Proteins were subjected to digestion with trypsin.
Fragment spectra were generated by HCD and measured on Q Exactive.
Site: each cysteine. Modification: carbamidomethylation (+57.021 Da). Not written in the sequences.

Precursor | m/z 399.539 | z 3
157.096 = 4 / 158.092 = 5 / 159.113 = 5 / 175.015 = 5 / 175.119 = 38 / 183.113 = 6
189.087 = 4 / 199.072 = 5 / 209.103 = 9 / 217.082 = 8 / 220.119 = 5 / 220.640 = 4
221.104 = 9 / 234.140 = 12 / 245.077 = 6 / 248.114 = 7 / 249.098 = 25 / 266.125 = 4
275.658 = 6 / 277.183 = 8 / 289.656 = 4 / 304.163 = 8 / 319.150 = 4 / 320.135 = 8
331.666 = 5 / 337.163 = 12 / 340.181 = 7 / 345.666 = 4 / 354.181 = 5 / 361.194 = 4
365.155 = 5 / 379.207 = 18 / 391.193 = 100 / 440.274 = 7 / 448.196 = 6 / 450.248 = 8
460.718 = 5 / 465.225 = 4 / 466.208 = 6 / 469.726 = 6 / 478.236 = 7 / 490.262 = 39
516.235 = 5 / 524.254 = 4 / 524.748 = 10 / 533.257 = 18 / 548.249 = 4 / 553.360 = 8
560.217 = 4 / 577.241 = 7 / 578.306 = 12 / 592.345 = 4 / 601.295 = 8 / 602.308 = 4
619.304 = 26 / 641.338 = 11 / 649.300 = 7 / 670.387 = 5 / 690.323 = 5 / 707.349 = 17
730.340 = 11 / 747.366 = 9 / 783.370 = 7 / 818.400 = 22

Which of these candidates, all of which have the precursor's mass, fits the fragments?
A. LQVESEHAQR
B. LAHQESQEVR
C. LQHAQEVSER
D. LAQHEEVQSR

Best fit: C
Matches (b and y ions) = 2 for A, 3 for B, 14 for C and 3 for D.

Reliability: 0.99
Annotated peaks:
y1	175.119
y2	304.163
y3	391.193
y4	490.262
y5	619.304
y6	747.366
y7	818.400
y8(2+)	478.236
b3	379.207
b4	450.248
b5	578.306
b5(2+)	289.656
b6	707.349
b6(2+)	354.181
y1-NH3	158.092
y5-H2O	601.295
y6-NH3	730.340
y8-NH3(2+)	469.726
y9-H2O(2+)	533.257
b3-H2O	361.194
b6-NH3	690.323
b6-NH3(2+)	345.666
int SE-CO	189.087
int SE-H2O	199.072
int HA	209.103
int SE	217.082
int QH	266.125
int QHA	337.163
int QHAQ	465.225
int HAQE	466.208